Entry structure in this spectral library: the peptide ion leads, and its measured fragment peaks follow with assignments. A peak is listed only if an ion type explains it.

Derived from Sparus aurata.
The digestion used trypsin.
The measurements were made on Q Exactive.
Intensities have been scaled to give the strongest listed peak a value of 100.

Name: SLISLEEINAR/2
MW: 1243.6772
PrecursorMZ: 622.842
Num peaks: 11
86.097 100 immonium L/I
87.055 5 immonium N
102.055 7 immonium E
173.128 27 a2
175.118 11 y1
201.122 28 b2
602.323 7 y5
731.364 14 y6
844.448 8 y7
931.479 27 y8
1044.562 8 y9
Assignment confidence: 0.90